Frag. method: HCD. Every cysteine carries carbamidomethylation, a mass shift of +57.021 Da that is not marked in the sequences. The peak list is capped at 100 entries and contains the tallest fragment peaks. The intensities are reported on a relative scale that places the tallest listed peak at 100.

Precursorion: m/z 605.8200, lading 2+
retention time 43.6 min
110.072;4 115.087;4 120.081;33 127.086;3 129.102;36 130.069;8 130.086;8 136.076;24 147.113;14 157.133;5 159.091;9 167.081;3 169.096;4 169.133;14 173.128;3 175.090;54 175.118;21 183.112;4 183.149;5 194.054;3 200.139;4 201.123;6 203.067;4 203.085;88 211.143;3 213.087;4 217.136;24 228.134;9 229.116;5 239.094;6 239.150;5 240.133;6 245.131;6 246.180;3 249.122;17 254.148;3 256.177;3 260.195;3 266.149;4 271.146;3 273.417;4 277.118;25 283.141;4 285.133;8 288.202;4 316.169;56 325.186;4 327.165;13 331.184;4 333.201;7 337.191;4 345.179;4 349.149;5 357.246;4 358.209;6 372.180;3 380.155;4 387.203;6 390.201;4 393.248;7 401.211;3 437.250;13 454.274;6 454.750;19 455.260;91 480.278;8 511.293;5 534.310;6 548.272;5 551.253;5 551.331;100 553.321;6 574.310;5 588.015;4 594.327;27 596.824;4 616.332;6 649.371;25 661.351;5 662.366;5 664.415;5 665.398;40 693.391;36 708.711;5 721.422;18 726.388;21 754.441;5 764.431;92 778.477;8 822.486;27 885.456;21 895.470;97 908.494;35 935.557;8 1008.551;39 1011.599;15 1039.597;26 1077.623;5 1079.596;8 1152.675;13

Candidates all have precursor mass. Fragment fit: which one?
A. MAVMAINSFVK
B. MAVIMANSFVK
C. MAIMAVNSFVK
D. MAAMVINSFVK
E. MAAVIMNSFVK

C (MAIMAVNSFVK).

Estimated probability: 99%
Matched peaks: F immonium at 120.081 | y1-H2O at 129.102 | y1-NH3 at 130.086 | y1 at 147.113 | a2 at 175.090 | b2 at 203.085 | y2 at 246.180 | b3 at 316.169 | int. NSF at 349.149 | int. AIMA at 387.203 | y3 at 393.248 | y4 at 480.278 | y5 at 594.327 | precursor-H2O 2+ at 596.824 | y6 at 693.391 | y7 at 764.431 | y8 at 895.470 | y9 at 1008.551 | y10 at 1079.596